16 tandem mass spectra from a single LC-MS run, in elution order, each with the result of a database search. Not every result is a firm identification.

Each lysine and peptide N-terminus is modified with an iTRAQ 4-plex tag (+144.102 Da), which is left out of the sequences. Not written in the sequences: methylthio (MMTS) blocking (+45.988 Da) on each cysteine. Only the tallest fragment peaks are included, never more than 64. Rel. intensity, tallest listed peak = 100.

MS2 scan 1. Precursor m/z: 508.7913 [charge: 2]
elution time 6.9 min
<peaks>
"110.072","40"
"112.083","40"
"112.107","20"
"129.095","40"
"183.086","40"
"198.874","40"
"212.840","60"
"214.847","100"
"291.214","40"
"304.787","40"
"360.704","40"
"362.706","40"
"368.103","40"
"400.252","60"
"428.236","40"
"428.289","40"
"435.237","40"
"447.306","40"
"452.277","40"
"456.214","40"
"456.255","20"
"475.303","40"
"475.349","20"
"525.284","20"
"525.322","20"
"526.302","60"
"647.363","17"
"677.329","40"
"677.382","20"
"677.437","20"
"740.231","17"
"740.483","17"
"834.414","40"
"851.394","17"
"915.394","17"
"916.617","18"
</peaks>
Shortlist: none found

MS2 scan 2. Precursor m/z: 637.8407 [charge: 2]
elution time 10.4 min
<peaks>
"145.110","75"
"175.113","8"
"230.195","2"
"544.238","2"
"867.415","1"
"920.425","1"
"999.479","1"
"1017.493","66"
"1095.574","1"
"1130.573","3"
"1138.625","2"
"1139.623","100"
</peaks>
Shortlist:
- IPSTEEIADR: weak, 60%
Marked peaks: 145.110 cleaved tag | 230.195 a1 | 920.425 y8 | 999.479 y9-H2O | 1017.493 y9

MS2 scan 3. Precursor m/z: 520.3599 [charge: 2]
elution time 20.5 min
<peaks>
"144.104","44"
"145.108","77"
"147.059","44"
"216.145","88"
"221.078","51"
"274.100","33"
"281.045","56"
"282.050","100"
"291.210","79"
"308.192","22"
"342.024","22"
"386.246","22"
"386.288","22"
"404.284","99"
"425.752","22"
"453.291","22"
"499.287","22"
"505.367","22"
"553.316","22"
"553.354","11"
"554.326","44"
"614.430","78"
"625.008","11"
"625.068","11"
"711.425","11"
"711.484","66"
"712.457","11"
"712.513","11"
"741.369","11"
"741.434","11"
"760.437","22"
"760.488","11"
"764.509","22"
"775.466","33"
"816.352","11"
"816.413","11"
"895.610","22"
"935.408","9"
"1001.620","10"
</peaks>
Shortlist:
- ALPPLLK: weak, 55%
Marked peaks: 145.108 cleaved tag | 216.145 b1 | 291.210 y1 | 386.288 y2-H2O | 404.284 y6-NH3++ | 614.430 y4 | 711.484 y5

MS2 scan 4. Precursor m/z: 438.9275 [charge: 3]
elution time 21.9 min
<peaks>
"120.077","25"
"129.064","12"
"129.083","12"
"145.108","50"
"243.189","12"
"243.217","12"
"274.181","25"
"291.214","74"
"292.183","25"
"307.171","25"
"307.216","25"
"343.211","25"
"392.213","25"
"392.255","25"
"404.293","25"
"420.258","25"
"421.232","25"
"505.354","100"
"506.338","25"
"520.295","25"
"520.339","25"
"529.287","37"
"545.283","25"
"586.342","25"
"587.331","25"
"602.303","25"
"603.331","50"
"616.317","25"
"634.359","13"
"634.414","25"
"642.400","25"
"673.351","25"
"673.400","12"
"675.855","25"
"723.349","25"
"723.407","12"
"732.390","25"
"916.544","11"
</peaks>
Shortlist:
- LAADSAHTIK: moderate, 65%
Marked peaks: 145.108 cleaved tag | 274.181 y1-NH3 | 291.214 y1 | 404.293 y2 | 505.354 y3 | 520.295 y9-H2O++ | 529.287 y9++ | 642.400 y4 | 673.351 b6

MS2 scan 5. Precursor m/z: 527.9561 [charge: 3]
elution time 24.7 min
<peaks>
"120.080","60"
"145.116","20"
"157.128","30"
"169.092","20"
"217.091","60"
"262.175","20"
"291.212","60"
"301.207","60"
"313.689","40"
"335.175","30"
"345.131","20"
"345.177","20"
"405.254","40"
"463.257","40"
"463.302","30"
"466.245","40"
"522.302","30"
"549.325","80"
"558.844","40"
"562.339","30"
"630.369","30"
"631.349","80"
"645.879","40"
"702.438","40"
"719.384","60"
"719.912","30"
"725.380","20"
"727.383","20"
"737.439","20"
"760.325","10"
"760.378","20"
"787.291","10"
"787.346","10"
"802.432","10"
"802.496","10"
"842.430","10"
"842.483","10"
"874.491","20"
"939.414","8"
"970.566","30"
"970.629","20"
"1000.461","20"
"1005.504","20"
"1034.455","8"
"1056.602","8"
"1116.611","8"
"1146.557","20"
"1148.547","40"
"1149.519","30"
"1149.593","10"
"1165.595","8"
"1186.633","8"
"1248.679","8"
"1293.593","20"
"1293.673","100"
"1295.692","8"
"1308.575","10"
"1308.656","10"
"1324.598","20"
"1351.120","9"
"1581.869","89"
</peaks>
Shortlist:
- FSSELSRPENK: very strong, 98%
Modified residues: only the fixed ones
Explained intensity: 18%
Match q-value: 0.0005
Organism: Corchorus olitorius
Marked peaks: 120.080 imm. F | 291.212 y1 | 405.254 y2 | 466.245 b3 | 631.349 y4 | 874.491 y6 | 1116.611 y8 | 1186.633 y9-NH3

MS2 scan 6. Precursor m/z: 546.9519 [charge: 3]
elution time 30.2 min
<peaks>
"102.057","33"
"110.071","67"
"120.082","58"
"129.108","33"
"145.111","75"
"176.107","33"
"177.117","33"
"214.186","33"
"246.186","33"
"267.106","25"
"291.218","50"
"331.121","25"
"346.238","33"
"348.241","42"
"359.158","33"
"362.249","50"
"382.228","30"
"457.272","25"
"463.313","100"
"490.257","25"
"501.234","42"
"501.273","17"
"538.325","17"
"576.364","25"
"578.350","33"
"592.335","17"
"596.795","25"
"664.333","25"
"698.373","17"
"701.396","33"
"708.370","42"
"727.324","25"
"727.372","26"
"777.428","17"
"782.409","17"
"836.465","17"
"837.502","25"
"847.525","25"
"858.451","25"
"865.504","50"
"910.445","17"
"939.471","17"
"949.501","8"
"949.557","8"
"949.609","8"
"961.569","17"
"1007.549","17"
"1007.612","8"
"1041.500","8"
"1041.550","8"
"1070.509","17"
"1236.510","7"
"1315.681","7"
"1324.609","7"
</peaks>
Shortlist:
- SYWTVEHETAK: weak, 60%
Marked peaks: 110.071 imm. H | 145.111 cleaved tag | 291.218 y1 | 362.249 y2 | 592.335 y4 | 664.333 b4-H2O | 858.451 y6 | 910.445 b6 | 1041.550 y8-NH3

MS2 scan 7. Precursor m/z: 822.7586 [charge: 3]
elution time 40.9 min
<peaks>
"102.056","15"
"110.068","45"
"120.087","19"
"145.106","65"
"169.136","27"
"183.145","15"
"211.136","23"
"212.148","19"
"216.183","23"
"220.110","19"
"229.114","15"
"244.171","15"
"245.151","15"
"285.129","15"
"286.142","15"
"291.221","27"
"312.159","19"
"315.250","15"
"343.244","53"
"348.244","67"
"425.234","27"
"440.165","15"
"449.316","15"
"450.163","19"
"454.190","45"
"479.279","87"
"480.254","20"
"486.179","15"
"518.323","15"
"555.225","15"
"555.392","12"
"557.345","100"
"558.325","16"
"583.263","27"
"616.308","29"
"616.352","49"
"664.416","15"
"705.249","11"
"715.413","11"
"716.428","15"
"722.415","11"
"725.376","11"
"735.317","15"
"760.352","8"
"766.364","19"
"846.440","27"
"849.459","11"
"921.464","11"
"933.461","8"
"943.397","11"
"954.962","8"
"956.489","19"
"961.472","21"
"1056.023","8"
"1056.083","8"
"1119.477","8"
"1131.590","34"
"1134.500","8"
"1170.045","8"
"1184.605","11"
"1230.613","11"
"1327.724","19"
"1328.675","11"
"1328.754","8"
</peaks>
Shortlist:
- VVVDPPSGDEPVGLDMVHMGK: strong, 90%
Modified residues: only the fixed ones
Explained intensity: 41%
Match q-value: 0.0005
Organism: Corchorus olitorius
Marked peaks: 102.056 imm. E | 110.068 imm. H | 216.183 a1 | 286.142 GLD internal | 291.221 y1 | 312.159 VDP internal | 315.250 a2 | 343.244 b2 | 348.244 y2 | 479.279 y3 | 557.345 b4 | 715.413 y5 | 846.440 y6 | 961.472 y7 | 1131.590 y9 | 1327.724 y11

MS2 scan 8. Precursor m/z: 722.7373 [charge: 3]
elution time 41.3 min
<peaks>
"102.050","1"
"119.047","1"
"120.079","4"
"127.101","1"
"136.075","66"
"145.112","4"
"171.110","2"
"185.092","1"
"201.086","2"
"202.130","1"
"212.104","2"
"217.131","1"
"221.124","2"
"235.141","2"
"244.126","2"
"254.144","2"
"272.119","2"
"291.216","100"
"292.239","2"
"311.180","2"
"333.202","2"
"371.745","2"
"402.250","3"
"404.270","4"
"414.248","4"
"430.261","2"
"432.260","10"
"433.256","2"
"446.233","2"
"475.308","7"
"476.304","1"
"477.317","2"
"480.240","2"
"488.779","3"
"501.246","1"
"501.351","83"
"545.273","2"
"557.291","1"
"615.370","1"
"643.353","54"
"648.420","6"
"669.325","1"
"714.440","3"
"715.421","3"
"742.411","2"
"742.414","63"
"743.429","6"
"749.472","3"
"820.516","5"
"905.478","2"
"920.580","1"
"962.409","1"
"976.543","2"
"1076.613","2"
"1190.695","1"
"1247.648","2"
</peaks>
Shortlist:
- TSVPNVYAVGDVATFPLK: very strong, 99%
Modified residues: only the fixed ones
Explained intensity: 86%
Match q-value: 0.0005
Organism: Corchorus olitorius
Marked peaks: 120.079 imm. F | 136.075 imm. Y | 145.112 cleaved tag | 212.104 PN internal | 291.216 y1 | 402.250 y6-NH3++ | 404.270 a3 | 414.248 b3-H2O | 432.260 b3 | 501.351 y3 | 545.273 PNVYA internal | 643.353 b5 | 648.420 y4 | 742.414 b6 | 749.472 y5 | 820.516 y6 | 905.478 b7 | 1190.695 y10 | 1247.648 b11

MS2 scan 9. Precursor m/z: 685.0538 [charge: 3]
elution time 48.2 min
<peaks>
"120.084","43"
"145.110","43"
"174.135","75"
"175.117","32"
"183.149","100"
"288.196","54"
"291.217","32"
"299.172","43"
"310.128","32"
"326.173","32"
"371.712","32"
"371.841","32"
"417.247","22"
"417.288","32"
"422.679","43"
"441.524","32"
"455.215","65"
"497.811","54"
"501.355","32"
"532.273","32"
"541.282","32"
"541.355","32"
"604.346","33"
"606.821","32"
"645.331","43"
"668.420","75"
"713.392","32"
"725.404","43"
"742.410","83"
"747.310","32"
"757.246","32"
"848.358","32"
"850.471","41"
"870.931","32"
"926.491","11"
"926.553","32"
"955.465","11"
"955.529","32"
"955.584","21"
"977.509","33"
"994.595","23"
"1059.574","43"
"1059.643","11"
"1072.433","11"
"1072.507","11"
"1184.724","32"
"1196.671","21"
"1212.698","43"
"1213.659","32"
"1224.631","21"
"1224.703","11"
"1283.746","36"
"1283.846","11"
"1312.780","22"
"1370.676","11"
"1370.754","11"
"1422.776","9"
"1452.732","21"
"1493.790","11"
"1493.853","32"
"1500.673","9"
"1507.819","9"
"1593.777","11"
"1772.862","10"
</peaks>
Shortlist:
- GITLRPPDFAVPIDELR: moderate, 65%
Marked peaks: 145.110 cleaved tag | 174.135 a1 | 175.117 y1 | 326.173 PID internal | 371.712 y6++ | 417.247 y3 | 455.215 PIDE internal | 532.273 y4 | 668.420 b5-NH3 | 742.410 y6 | 994.595 b8 | 1059.574 y9 | 1212.698 b10 | 1507.819 y13-NH3

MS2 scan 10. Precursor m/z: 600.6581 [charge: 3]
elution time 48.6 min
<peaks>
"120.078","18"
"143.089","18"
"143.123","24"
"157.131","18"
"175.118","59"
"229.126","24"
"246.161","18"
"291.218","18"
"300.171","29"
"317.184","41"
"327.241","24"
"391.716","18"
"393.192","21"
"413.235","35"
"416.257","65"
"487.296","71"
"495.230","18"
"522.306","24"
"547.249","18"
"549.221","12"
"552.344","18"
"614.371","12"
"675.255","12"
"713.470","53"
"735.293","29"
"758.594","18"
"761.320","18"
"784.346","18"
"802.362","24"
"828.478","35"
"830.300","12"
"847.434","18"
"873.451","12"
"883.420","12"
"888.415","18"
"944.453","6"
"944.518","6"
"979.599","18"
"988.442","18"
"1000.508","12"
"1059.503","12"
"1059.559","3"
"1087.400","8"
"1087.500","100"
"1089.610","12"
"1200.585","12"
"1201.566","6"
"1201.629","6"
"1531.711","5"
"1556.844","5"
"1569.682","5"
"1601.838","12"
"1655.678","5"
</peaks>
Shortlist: not identified

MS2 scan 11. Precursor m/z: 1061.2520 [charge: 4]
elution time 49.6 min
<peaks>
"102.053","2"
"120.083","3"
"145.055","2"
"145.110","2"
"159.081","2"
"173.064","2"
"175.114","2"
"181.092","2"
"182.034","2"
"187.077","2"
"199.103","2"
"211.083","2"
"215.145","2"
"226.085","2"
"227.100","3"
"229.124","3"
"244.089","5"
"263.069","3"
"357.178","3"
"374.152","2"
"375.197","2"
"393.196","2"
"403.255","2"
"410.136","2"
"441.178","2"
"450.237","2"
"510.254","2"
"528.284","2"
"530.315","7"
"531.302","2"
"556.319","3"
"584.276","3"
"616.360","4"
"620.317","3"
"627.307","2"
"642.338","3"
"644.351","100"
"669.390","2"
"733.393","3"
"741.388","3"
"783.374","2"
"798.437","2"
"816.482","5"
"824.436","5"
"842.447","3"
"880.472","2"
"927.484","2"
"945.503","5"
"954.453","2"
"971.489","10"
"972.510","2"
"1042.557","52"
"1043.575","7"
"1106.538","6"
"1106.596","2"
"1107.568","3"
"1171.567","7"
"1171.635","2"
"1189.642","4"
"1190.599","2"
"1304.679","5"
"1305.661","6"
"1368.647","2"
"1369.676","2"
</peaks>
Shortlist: none found

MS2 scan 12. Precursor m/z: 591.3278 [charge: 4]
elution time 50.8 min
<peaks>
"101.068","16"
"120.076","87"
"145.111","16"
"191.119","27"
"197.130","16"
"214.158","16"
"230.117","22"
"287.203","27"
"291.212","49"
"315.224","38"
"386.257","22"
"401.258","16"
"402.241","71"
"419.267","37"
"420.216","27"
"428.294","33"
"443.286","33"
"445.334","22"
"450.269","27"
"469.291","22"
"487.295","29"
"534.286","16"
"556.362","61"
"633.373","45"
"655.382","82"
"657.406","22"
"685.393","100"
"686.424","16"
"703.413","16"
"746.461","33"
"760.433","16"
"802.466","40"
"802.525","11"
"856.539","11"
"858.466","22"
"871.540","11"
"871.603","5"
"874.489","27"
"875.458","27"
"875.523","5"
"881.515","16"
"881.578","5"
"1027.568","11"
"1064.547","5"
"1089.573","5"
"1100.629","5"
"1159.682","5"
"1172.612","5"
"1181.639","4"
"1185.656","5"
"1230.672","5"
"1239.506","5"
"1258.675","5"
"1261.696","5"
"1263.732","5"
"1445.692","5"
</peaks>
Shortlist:
- AAVTPAFVAQFAGLNGLGLSSAR: strong, 90%
Modified residues: only the fixed ones
Explained intensity: 32%
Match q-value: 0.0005
Organism: Corchorus olitorius
Marked peaks: 145.111 cleaved tag | 386.257 b3 | 420.216 y4 | 469.291 b4-H2O | 487.295 b4 | 655.382 b6 | 685.393 y7-H2O | 703.413 y7 | 760.433 y8 | 802.466 b7 | 874.489 y9 | 1027.568 y11-NH3 | 1100.629 b10 | 1230.672 b11-NH3

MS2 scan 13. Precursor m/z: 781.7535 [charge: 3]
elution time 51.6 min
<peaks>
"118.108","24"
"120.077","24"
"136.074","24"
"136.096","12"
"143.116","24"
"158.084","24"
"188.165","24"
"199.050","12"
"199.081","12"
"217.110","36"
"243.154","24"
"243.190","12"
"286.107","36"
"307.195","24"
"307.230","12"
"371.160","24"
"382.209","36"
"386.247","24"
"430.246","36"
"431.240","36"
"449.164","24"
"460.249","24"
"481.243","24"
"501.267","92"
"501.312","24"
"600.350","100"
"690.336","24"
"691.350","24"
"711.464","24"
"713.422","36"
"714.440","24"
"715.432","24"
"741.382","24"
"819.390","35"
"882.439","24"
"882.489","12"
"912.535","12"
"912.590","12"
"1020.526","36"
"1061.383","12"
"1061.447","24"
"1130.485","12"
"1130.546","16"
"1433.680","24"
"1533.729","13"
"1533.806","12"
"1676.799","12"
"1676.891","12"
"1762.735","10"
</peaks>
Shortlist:
- ADVAVLVVGLDQSIETEGLDR: moderate, 80%
Marked peaks: 430.246 b3 | 460.249 y4 | 600.350 b5 | 690.336 y6 | 713.422 b6 | 819.390 y7 | 1130.546 y10-NH3

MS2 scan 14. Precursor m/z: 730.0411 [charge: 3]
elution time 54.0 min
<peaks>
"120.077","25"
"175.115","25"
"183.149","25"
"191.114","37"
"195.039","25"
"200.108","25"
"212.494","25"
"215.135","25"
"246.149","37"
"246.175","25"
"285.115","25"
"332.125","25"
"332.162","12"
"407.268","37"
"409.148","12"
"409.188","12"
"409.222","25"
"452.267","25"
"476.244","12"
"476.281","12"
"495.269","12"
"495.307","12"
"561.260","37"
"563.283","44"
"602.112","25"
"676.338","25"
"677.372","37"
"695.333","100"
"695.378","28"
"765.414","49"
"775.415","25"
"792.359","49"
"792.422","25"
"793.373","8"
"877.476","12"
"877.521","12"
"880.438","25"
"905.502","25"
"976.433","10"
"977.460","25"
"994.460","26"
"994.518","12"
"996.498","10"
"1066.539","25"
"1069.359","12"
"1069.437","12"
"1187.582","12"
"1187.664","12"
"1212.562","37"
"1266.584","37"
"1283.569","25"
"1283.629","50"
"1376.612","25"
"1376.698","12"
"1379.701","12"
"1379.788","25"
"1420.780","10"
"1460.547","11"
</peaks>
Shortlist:
- TYATNPIAFANDFAAAMVR: strong, 90%
Modified residues: only the fixed ones
Explained intensity: 24%
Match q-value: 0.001
Organism: Corchorus olitorius
Marked peaks: 409.222 b2 | 452.267 a3 | 765.414 y7 | 880.438 y8 | 905.502 b7 | 977.460 y9-NH3 | 994.460 y9 | 1212.562 y11 | 1266.584 y12-NH3 | 1283.629 y12 | 1379.701 y13-NH3

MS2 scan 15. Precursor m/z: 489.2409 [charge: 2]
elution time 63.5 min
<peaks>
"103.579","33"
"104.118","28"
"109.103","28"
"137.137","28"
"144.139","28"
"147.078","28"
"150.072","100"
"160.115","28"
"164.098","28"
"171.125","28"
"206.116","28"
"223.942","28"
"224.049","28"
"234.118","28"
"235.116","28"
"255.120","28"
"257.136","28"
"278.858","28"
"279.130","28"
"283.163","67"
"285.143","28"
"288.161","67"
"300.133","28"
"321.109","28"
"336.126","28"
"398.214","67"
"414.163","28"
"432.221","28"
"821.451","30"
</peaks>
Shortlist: no reliable match

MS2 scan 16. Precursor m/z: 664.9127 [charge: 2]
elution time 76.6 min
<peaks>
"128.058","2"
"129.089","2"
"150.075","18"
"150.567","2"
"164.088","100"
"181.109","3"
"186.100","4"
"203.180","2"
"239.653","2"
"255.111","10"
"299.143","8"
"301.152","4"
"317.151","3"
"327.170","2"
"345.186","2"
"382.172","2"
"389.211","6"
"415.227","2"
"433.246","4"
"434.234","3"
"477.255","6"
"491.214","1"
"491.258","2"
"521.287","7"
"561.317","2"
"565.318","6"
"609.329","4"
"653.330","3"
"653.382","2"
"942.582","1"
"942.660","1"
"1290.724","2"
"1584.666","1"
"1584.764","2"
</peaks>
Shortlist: no reliable match

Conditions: Sample species: Corchorus olitorius. The proteins were cleaved with trypsin. Acquisition was done on TripleTOF 6600.